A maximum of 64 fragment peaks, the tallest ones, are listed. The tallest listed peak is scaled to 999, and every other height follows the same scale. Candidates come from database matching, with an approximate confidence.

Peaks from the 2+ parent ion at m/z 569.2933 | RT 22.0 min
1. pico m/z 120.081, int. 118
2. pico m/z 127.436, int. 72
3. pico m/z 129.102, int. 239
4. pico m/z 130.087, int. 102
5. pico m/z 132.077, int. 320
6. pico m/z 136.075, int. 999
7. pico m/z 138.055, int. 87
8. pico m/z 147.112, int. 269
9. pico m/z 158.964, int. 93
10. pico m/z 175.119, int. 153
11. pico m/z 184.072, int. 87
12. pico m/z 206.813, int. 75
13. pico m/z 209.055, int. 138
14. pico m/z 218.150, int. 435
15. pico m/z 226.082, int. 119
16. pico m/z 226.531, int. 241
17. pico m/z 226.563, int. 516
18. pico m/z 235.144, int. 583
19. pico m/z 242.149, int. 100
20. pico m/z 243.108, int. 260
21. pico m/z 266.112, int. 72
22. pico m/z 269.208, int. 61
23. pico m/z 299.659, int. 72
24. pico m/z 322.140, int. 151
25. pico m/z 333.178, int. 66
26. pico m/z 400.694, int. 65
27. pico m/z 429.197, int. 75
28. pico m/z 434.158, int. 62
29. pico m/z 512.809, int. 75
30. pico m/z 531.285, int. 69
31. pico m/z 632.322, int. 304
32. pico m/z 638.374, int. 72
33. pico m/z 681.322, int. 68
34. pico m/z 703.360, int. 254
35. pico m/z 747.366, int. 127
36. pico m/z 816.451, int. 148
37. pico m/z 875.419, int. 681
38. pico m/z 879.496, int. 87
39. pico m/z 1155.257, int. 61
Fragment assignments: 147.112 -> y1 +K, 333.178 -> y3 +EG, 632.322 -> y6 +PTT, 703.360 -> y7 +A, 816.451 -> y8 +I, 322.140 -> b3 +TGY, 129.102 -> y1-H2O, 130.087 -> y1-NH3, 429.197 -> internal PTTE, 136.075 -> immonium Y
Best hit: TGYIAPTTEGK
How sure: 99%
PTMs: none
Molecular formula: C50H80N12O18
Theoretical neutral mass: 1136.5714 Da
Bond coverage: 5 of 10
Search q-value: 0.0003
Source protein: assimilatory sulfite reductase (NADPH) (FOMPIDRAFT_1049163, S8E7B9)
Residues: 1434-1444
Residues the ladder does not order: T1-Y3, P6-T8, E9-G10

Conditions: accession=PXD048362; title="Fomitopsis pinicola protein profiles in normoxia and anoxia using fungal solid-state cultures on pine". The biological source of the sample is Fomitopsis pinicola. Cleavage enzyme: trypsin. Spectrometer: Orbitrap Exploris 480.